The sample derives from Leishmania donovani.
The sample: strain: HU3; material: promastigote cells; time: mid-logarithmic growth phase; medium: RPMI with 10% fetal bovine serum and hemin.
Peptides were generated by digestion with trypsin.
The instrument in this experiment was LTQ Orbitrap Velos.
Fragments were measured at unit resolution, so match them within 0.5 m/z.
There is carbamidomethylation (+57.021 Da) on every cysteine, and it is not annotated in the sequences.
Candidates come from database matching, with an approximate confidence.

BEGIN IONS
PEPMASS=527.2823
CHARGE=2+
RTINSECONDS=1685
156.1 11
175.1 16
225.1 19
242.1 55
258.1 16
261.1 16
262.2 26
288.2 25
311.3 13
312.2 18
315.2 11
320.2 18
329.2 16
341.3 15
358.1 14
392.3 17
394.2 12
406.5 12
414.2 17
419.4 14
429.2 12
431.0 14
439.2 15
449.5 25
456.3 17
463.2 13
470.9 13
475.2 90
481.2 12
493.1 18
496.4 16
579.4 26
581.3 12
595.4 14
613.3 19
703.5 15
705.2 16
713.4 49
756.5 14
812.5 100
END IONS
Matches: {"LQVTHPCAK": 0.98}
Elemental formula: C45H76N14O13S
Error: +6.0 ppm
Matched intensity: 42%
Neutral mass: 1052.550 Da
Fragment ions: 225.1 -> b2-NH3; 242.1 -> b2; 341.3 -> b3; 470.9 -> y8^2; 475.2 -> y4; 579.4 -> b5; 713.4 -> y6; 812.5 -> y7